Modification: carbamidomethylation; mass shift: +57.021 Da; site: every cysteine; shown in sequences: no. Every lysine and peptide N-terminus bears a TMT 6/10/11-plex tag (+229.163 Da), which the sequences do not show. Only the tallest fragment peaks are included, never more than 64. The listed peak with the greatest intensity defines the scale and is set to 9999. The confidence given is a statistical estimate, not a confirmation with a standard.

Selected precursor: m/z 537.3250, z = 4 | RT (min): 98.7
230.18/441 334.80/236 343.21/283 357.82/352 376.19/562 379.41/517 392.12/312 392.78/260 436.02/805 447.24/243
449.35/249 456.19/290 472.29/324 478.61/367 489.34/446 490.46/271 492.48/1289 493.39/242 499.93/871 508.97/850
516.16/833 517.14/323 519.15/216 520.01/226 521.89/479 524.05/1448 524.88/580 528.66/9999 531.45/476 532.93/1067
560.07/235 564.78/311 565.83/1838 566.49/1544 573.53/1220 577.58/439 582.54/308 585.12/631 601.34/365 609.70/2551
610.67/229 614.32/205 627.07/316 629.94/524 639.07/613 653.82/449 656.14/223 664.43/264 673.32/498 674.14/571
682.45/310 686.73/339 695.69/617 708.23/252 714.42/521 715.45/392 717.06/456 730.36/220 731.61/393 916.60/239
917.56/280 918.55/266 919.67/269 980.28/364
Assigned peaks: b1 = 343.21; y1 = 376.19; y5^2 = 436.02; y6^2 = 492.48; b8-18^2 = 499.93; b8^2 = 508.97; a3 = 528.66; prec-18^4 = 532.93; y7^2 = 565.83; b9-18^2 = 573.53; y3 = 601.34; y8^2 = 609.70; b5 = 714.42; y10^2 = 717.06
Top hit: LVNGTSQSFIIRPQK
How sure: firm, 99%
Mods: only the fixed ones | Elemental formula: C91[13C]8H166N24[15N]2O26 | Theoretical neutral mass: 2145.2676 Da | Matched intensity: 53% | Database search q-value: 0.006 | Protein match: Focal adhesion kinase 1 (PTK2, Q05397) | Location: 350-364 | Protein's organism: Homo sapiens | Residues whose order the peaks leave open: V2-T5, S6-Q7, I11-R12, P13-Q14

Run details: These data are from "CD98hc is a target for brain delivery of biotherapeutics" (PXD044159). The sample comes from Homo sapiens. Proteolysis: trypsin. Tandem mass spectra were obtained on Orbitrap Fusion by means of CID fragmentation. Fragment m/z values are accurate only to about 0.5.